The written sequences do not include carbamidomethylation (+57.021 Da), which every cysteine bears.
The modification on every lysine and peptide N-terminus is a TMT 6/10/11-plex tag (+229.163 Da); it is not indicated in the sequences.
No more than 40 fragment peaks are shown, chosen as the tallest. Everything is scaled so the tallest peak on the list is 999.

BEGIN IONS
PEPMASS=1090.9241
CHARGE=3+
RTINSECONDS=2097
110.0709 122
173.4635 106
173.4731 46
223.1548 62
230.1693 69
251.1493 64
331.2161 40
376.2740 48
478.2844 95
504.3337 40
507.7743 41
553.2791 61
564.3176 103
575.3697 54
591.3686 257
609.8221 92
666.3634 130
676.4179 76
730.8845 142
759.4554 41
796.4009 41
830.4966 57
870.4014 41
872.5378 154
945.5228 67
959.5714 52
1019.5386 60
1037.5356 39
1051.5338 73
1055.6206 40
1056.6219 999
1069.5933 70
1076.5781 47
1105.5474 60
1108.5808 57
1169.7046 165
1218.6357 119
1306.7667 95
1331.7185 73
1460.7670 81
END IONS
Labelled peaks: imm(H) 110.0709, internal-LH-CO 223.1548, cleaved tag 230.1693, internal-LH 251.1493, b1 331.2161, y1 376.2740, b2 478.2844, y2 504.3337, y3 575.3697, b3 591.3686, y4 676.4179, b5 759.4554, b6 830.4966, y6 872.5378, b7 945.5228, y7 959.5714, b16++ 1051.5338, y8 1056.6219, prec-CH4SO+++ 1069.5933, b8 1105.5474, y9 1169.7046, b9 1218.6357, y10 1306.7667, b10 1331.7185, b11 1460.7670
Peptide: TFLPAADCLLEMM(+15.99)ILHLPSPVTAQK
Estimated confidence: leaning, 80%
Other possibilities: TFLPAADCLLEM(+15.99)MILHLPSPVTAQK, doubtful, 20%
Source protein: Elongation factor 2 (CTHT_0033570, G0S5T7) | Location: 328-352 | Taxon: Chaetomium thermophilum | Precursor neutral mass: 3269.750 Da

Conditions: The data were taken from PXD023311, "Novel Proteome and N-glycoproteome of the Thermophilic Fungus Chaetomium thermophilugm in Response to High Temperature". Derived from Thermochaetoides thermophila. Sample conditions: strain: CGMCC 3.17990; material: mycelium; medium: CCM medium; time: 3 days growth; temperature: 30, 50 and 55 °C mixed in one TMT set; fraction: 4. Digestion: trypsin. MS instrument: Q Exactive Plus | fragmentation: HCD.